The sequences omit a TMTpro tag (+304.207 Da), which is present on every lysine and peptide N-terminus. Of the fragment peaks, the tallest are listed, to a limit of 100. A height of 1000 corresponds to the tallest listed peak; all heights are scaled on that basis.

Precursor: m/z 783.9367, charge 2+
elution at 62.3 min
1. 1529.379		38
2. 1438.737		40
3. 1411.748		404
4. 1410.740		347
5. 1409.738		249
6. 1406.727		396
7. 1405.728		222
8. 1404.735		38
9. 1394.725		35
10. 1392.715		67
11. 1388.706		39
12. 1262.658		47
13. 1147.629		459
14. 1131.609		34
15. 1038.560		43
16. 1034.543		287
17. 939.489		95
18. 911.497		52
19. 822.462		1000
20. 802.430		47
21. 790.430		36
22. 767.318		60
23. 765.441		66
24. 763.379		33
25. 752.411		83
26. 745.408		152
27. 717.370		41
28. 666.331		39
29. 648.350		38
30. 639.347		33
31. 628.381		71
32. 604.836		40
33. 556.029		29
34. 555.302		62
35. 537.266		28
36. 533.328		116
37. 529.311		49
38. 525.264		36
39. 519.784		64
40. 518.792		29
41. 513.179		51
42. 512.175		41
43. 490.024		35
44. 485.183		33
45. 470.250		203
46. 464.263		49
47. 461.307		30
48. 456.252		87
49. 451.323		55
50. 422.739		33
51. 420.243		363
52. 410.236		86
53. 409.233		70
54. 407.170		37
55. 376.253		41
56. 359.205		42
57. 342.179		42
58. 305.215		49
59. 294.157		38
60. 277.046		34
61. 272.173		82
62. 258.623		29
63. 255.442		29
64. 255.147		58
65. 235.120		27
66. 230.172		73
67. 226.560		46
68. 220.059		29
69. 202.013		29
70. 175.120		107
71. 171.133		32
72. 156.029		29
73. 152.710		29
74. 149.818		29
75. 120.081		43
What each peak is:
  175.120 y1
  272.173 y2
  359.205 y3
  529.311 y5
  628.381 y6
  765.441 y7
  822.462 y8
  1034.543 y10
  1147.629 y11
  420.243 b1
  533.328 b2
  745.408 b4
  802.430 b5
  939.489 b6
  470.250 b6^2
  1038.560 b7
  519.784 b7^2
  555.302 b8^2
  604.836 b9^2
  648.350 b10^2
  255.147 y2-NH3
  342.179 y3-NH3
  639.347 b10-H2O^2
  911.497 a6
  294.157 internal GHV
  407.170 internal PDGH
  305.215 intact tag
Peptide candidates:
  DLPDGHVAVSPR: 0.99
Modifications: only the fixed ones
Chemical formula: C62[13C]7H112N18[15N]2O21
Calculated mass: 1565.8486 Da
Error: +6.5 ppm
Cleavages seen: 10 of 11
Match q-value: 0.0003
Taxon: Mus musculus
Order not fixed by the main ion series: P3-D4

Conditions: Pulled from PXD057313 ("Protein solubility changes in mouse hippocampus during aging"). The sample under study is from Mus musculus. Sample details: run type: fraction series; material: hippocampus; fraction: 27. Enzymatic digestion was performed using trypsin. The measurements used Orbitrap Exploris 480 as the mass spectrometer and HCD for fragmentation.